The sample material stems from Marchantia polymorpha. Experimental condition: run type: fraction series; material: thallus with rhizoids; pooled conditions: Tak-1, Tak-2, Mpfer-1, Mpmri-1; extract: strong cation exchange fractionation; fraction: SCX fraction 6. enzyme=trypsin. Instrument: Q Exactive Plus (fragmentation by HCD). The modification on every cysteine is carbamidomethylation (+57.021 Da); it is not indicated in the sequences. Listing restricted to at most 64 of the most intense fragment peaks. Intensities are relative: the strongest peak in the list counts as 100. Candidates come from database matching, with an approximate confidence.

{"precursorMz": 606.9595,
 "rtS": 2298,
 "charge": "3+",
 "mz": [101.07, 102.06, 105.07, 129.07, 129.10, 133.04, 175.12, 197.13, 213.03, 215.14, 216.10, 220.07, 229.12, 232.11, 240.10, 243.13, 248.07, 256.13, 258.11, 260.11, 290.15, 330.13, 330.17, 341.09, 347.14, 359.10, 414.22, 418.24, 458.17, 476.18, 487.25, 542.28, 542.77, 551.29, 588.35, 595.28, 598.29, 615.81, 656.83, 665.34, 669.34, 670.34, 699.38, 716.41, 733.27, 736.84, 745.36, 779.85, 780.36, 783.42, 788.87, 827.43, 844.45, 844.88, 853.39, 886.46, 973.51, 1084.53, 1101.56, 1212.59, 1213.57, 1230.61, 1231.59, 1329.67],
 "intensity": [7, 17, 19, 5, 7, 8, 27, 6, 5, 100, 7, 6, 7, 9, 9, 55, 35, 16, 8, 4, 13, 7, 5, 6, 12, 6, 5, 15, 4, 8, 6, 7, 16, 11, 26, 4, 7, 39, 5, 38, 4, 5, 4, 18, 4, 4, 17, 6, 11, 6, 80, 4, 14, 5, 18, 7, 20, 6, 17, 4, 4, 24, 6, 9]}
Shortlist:
1. LESCVEQEQQGLKDR, confident, 99%
PTMs: only the fixed ones | Theoretical neutral mass: 1817.8578 Da | Mass error: -0.6 ppm | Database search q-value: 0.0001 | Protein: phosphoribosylformylglycinamidine synthase (AXG93_2015s1190, A0A176W4C9) | Organism: Marchantia polymorpha | Order not shown by the fragments: G11-L12
Peak assignments:
y1: 175.12
y2: 290.15
y3: 418.24
y5: 588.35
y6: 716.41
y7: 844.45
y8: 973.51
y8(2+): 487.25
y9: 1101.56
y9(2+): 551.29
y10: 1230.61
y10(2+): 615.81
y11: 1329.67
y11(2+): 665.34
y12(2+): 745.36
y13(2+): 788.87
y14(2+): 853.39
b2: 243.13
b3: 330.17
y6-NH3: 699.38
y7-NH3: 827.43
y7-NH3(2+): 414.22
y9-NH3: 1084.53
y9-H2O(2+): 542.28
y9-NH3(2+): 542.77
y10-H2O: 1212.59
y10-NH3: 1213.57
y11-NH3(2+): 656.83
y12-NH3(2+): 736.84
y13-NH3(2+): 780.36
y14-NH3(2+): 844.88
a2: 215.14
internal SC-CO: 220.07
internal VE: 229.12
internal CV-CO: 232.11
internal EQ-H2O: 240.10
internal SC: 248.07
internal EQ: 258.11
internal CV: 260.11
internal SCV: 347.14
internal ESCV: 476.18
immonium Q: 101.07
immonium E: 102.06
immonium C(cam): 133.04